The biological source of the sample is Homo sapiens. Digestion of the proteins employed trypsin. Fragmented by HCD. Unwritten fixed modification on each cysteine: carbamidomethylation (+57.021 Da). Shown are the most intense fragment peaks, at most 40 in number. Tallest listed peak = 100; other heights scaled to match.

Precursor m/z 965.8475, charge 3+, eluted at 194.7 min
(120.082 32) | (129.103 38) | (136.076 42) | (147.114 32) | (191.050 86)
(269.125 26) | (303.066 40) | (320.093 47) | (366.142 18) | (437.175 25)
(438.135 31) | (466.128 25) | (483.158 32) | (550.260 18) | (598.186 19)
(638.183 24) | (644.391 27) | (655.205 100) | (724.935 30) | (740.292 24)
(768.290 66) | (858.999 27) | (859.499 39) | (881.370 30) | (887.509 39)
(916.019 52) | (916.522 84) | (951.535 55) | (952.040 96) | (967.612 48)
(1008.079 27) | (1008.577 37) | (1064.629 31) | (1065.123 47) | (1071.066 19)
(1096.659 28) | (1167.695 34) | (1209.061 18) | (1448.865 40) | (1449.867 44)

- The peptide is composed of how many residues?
  Number of residues: 27.

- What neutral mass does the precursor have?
  Using (m/z − 1.00728) × 3, the mass is 2894.521 Da.

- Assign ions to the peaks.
  129.103  y1-H2O
136.076  Y immonium
147.114  y1
191.050  b1
269.125  internal PGN
320.093  b2
483.158  b3
598.186  b4
644.391  y5
655.205  b5
724.935  y13^2+
740.292  a6
768.290  b6
858.999  y16^2+
859.499  y16^2+ M+1
881.370  b7
887.509  y17^2+
916.019  y18^2+
916.522  y18^2+ M+1
951.535  y19^2+
952.040  y19^2+ M+1
967.612  y8
1008.079  y20^2+
1008.577  y20^2+ M+1
1064.629  y21^2+
1065.123  y21^2+ M+1
1096.659  y9
1167.695  y10
1448.865  y13
1449.867  y13 M+1

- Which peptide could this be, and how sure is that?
  [Carbamyl]-M[Oxidation]EYDGILIAGGPGNPALAEPLIQNVRK, 99%

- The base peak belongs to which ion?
  Assignment for m/z 655.205: b5, i.e. the first 5 residues (MEYDG), charge 1+.

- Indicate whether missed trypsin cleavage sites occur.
  1 missed: after R26.